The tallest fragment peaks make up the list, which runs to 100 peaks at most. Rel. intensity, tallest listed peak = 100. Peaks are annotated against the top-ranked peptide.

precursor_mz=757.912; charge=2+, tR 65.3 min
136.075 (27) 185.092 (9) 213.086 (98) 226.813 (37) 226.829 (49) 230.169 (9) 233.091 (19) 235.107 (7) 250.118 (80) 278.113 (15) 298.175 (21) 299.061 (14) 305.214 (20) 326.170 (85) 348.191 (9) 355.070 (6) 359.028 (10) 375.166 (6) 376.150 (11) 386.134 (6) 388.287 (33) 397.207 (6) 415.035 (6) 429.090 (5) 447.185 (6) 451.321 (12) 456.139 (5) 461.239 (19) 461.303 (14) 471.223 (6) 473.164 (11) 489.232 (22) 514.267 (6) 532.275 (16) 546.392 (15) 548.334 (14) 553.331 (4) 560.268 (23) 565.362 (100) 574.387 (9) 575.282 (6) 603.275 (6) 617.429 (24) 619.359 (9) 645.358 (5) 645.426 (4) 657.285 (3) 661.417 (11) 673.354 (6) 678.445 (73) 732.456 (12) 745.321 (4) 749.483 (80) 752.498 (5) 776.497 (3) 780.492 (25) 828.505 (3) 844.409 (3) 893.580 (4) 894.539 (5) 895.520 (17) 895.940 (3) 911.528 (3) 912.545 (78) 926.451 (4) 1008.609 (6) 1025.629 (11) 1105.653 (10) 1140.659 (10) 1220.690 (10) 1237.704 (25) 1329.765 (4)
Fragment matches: y2 = 565.362, y3 = 678.445, y4 = 749.483, y5 = 912.545, y6 = 1025.629, y7 = 1140.659, y8 = 1237.704, y8(2+) = 619.359, b2 = 278.113, b3 = 375.166, b5 = 603.275, y2-17 = 548.334, y3-17 = 661.417, y4-17 = 732.456, y5-17 = 895.520, y6-17 = 1008.609, y8-17 = 1220.690, b4-17 = 473.164, a2 = 250.118, a5 = 575.282, int. PD-28 = 185.092, int. PD = 213.086, int. YA = 235.107, int. PDI = 326.170, int. IYA = 348.191, int. YPD = 376.150, int. YPDI = 489.232, int. LK[TMTpro] = 546.392, int. PDIYA = 560.268, int. ALK[TMTpro] = 617.429, int. PDIYAL = 673.354, int. YALK[TMTpro] = 780.492, imm. Y = 136.075, cleaved tag = 305.214
Candidates, best first: {"NYPDIYALK[TMTpro]N": 0.99}
Chemical formula: C64[13C]7H108N14[15N]2O20
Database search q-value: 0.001
Precursor neutral mass: 1513.809 Da
Stretches of unproven order: N1-Y2, K9-N10

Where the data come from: Cleaved with trypsin. Instrument used: Orbitrap Fusion Lumos.